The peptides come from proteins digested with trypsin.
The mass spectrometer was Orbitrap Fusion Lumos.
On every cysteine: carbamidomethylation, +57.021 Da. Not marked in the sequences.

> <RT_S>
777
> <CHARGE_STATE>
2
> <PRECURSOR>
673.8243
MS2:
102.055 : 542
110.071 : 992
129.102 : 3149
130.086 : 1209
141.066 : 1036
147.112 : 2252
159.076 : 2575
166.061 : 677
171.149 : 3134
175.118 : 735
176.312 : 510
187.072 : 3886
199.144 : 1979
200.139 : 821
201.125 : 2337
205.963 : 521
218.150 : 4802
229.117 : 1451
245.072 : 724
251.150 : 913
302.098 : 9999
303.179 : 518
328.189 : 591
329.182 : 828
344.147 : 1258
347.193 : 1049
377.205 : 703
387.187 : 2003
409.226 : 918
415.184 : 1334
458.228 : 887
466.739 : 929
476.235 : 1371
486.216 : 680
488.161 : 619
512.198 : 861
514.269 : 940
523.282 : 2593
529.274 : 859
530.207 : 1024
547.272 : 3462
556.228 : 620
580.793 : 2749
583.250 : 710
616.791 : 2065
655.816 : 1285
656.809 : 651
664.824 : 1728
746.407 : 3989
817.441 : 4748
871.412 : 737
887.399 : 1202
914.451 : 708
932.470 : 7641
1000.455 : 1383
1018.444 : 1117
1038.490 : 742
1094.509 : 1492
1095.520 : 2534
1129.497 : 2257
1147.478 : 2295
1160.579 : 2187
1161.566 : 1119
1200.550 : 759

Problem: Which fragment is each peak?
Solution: 147.112 = y1 +K | 218.150 = y2 +A | 347.193 = y3 +E | 476.235 = y4 +E | 547.272 = y5 +A | 746.407 = y7 +AK | 817.441 = y8 +A | 409.226 = y8^2+ | 932.470 = y9 +D | 466.739 = y9^2+ | 523.282 = y10^2+ +L | 1160.579 = y11 +D | 580.793 = y11^2+ | 187.072 = b2 +GE | 302.098 = b3 +D | 415.184 = b4 +L | 530.207 = b5 +D | 871.412 = b9 | 1000.455 = b10 +E | 1129.497 = b11 +E | 1200.550 = b12 +A | 129.102 = y1-18 | 130.086 = y1-17 | 200.139 = y2-18 | 201.125 = y2-17 | 329.182 = y3-18 | 458.228 = y4-18 | 914.451 = y9-18 | 514.269 = y10-18^2+ | 512.198 = b5-18 | 159.076 = a2 | 387.187 = a4 | 664.824 = prec-18^2+ | 229.117 = int. DL | 344.147 = int. DLD | 102.055 = Imm-E

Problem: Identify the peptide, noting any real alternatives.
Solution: GEDLDAAKAEEAK, confident

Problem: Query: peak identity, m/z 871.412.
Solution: Assignment for m/z 871.412: b9, i.e. the first 9 residues (GEDLDAAKA), charge 1+.

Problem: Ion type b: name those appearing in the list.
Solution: b2, b3, b4, b5, b9, b10, b11 and b12.

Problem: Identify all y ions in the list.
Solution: y1, y2, y3, y4, y5, y7, y8, y9, y10 and y11.

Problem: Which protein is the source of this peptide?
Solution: ATP synthase epsilon chain (atpC, Q9KNH6), residues 88 to 100.